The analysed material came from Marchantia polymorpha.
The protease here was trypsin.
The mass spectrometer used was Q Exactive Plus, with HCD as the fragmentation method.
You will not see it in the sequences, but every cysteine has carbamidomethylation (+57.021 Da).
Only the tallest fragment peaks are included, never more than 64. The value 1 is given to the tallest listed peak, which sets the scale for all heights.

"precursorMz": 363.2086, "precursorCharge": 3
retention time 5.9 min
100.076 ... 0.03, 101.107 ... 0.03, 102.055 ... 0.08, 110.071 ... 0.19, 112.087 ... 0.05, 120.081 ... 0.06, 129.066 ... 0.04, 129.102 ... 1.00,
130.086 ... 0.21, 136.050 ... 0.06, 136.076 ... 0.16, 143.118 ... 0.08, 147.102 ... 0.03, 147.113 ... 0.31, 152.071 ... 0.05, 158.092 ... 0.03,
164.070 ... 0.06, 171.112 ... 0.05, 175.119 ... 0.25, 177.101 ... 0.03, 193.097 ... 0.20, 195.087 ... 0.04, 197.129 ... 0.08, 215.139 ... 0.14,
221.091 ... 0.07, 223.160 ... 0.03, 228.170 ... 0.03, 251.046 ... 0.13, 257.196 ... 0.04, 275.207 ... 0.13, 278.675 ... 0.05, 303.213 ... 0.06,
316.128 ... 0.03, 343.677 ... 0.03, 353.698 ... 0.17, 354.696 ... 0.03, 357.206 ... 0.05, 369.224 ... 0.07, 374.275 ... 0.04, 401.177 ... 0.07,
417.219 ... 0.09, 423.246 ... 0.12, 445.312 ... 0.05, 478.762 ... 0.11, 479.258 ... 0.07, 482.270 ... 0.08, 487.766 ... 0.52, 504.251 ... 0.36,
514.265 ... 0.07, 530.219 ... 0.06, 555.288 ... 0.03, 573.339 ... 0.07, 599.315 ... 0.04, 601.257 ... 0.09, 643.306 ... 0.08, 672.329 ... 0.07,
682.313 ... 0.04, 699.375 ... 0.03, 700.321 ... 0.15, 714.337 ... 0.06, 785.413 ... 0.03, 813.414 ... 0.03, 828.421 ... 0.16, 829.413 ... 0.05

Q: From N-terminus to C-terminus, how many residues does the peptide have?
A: The peptide has 9 residues.

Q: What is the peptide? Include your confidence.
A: LERDEAVKK (prob. 99%)

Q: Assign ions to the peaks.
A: 147.113: y1 +K; 275.207: y2 +K; 374.275: y3 +V; 445.312: y4 +A; 223.160: y4^2+; 423.246: y7^2+ +RDE; 487.766: y8^2+ +E; 514.265: b4; 643.306: b5 +E; 714.337: b6 +A; 813.414: b7 +V; 129.102: y1-18; 130.086: y1-17; 257.196: y2-18; 278.675: y5-18^2+; 478.762: y8-18^2+; 479.258: y8-17^2+; 215.139: a2; 785.413: a7; 357.206: p-18^3+; 401.177: int ERD; 530.219: int ERDE; 101.107: immonium K; 102.055: immonium E; 112.087: immonium R-17

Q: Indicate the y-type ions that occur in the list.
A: y1, y2, y3, y4, y7 and y8.

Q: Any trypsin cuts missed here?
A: 2, C-terminal to R3 and K8.

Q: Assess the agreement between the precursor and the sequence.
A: m/z calculated: 363.2084. Resulting error: +0.6 ppm.